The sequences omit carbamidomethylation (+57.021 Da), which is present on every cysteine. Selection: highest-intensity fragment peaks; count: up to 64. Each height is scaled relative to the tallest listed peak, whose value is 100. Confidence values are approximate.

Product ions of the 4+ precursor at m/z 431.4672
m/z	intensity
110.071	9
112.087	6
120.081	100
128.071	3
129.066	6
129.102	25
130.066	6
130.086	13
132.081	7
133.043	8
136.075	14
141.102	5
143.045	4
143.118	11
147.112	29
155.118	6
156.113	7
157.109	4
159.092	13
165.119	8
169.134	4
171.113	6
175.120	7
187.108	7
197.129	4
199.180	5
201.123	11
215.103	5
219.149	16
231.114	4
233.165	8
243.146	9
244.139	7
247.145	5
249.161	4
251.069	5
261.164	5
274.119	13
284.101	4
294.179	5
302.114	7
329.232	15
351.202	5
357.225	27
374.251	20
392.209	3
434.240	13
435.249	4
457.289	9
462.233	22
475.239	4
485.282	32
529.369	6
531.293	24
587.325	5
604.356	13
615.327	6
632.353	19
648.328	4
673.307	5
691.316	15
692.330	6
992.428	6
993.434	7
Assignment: RSIQFVDWCPT[-18.0106]GFK
Probability: 0.90
Molecular formula: C80H115N21O20S
Monoisotopic mass: 1721.8348 Da
Error: +2.8 ppm
Cleavages seen: 11 of 13
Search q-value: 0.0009
Explained peaks:
- Imm-F, 120.081
- b4, 485.282
- y1, 147.112
- b3, 357.225
- y1-H2O, 129.102
- y5, 531.293
- b5, 632.353
- internal FV-CO, 219.149
- y6, 691.316
- a3, 329.232
- Imm-W, 159.092
- a5, 604.356
- y1-NH3, 130.086
- y4, 434.240
- internal DW-CO, 274.119
- internal SI, 201.123
- a4, 457.289
- b4²⁺, 243.146
- Imm-C(cam), 133.043
- internal VD-CO, 187.108
- b2, 244.139
- internal DW, 302.114
- y8 isotope, 993.434
- y8, 992.428
- Imm-R-NH3, 112.087
- b5-NH3, 615.327
- internal VD, 215.103
- y3, 351.202
- y6-H2O, 673.307
- y2, 294.179
- internal FV, 247.145

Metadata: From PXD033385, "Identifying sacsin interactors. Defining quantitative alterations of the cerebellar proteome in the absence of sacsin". Species in the dataset: Homo sapiens and Mus musculus. Sample details: strain: C57BL/6; material: cerebellum; genotype: wild type; extract: whole tissue lysate (8 M urea); method: Orbitrap Exploris 480. The peptides come from proteins digested with trypsin. How were the ions fragmented? By HCD.